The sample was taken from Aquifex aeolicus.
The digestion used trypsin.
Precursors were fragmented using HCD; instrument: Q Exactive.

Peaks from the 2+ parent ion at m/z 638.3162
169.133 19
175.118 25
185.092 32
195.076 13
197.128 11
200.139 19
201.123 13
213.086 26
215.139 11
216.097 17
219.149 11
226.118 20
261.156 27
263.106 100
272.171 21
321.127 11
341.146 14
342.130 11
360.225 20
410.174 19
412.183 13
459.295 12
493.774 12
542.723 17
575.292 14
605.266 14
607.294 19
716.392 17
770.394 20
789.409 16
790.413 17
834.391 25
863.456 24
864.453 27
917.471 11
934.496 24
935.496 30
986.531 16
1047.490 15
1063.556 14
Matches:
1. DPQ[+0.9840]AFEQVVNK, 90%
2. DPQAFEQ[+0.9840]VVNK, 5%
Too few site-determining ions to place the modification firmly.
Precursor mass error: +2.8 ppm; Share of listed intensity explained: 27%; From protein: Large ribosomal subunit protein bL20 (rplT, O67086); Location: 100-110; Observed mass: 1274.618 Da; Residues whose order the peaks leave open: D1-P2, E6-Q7, N10-K11
Peaks accounted for, assuming the first: 185.092 [a2]; 195.076 [b2-H2O]; 213.086 [b2]; 261.156 [y2]; 342.130 [b3]; 360.225 [y3]; 459.295 [y4]; 716.392 [y6]; 863.456 [y7]; 917.471 [y8-NH3]; 934.496 [y8]